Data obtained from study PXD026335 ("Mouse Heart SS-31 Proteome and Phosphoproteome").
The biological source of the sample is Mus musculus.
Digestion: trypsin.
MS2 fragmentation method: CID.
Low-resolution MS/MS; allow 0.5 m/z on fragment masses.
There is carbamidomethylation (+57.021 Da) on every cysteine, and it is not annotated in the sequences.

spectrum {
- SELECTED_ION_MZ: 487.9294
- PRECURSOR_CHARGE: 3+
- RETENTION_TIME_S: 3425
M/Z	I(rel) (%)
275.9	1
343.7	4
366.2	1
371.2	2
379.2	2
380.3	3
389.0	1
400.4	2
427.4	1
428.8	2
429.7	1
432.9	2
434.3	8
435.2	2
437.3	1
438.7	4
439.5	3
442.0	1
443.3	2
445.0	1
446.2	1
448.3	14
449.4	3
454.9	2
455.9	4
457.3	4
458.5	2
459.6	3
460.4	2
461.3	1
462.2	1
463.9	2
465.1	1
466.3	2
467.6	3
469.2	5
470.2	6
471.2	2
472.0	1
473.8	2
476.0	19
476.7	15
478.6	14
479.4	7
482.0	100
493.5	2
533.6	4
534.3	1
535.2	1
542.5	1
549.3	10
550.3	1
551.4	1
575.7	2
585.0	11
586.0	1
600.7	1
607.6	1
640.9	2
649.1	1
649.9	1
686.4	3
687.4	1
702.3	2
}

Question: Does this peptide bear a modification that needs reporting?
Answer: Yes. Mods: formylation on the N-terminus.

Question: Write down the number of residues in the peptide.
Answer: It has 13 residues.

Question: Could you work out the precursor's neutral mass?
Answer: 1460.766 Da. Working: subtract the proton mass 1.00728 from the m/z, then multiply by 3.

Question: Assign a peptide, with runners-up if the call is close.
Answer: (+27.99)-HKTGPNLHGLFGR
Confidence: very likely

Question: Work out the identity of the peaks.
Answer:
* 343.7 = y6(2+)
* 434.3 = b4-H2O
* 435.2 = b4-H2O iso1
* 448.3 = b8-H2O(2+) or y8-H2O(2+)
* 476.7 = b9-H2O(2+)
* 482.0 = prec-H2O(3+)
* 549.3 = y5 or b5
* 585.0 = y11(2+)
* 686.4 = y6
* 687.4 = y6 iso1

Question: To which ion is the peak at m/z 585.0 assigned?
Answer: It is y11(2+) at m/z 585.0: the last 11 residues (TGPNLHGLFGR), charge 2+.

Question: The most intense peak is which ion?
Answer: m/z 482.0 corresponds to prec-H2O(3+), i.e. the whole peptide after loss of water.

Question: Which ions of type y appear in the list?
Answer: y6 and y11.